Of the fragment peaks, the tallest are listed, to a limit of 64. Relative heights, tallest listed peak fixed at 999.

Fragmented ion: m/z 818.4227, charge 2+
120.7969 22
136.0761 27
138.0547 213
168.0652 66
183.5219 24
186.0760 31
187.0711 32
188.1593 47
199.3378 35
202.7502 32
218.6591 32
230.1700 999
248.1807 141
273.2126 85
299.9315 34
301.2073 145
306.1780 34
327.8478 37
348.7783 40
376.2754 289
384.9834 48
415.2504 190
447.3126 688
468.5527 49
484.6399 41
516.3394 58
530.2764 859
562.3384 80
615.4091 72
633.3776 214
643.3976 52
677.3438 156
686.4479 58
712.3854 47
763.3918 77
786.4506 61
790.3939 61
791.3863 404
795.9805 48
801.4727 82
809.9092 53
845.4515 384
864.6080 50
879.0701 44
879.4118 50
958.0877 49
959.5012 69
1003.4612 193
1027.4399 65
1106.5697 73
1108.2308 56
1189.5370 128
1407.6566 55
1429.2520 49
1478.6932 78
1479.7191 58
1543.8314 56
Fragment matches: 376.28 [y1]; 447.31 [y2]; 562.34 [y3]; 633.38 [y4]; 845.45 [y6]; 959.50 [y7]; 1106.57 [y8]; 301.21 [b1]; 415.25 [b2]; 530.28 [b3]; 677.34 [b4]; 791.39 [b5]; 1003.46 [b7]; 1189.54 [b9]; 273.21 [a1]; 763.39 [a5]; 809.91 [parent-NH3++]; 187.07 [DA internal]; 230.17 [tag ion]
Suggested sequence: [TMT6plex]-ANDFNPDADAK[TMT6plex] (prob. 0.99)
Mods: a TMT 6/10/11-plex tag on the N-terminus and a TMT 6/10/11-plex tag on K11
Elemental formula: C65[13C]8H112N16[15N]2O24
Calculated mass: 1634.8306 Da
Precursor error: +0.2 ppm
Intensity explained: 71%
Specificity: one end was not made by the enzyme

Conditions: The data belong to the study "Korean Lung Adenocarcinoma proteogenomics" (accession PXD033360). Taxonomy: Homo sapiens. Conditions of this sample: material: lung tissue; clinical group: never-smoker lung adenocarcinoma without EGFR or ALK alteration; extract: tryptic peptides, high-pH reversed-phase fraction, global proteome; fraction: 19. Peptides were generated by digestion with trypsin. Instrument used: Q Exactive. Fragmentation used: HCD.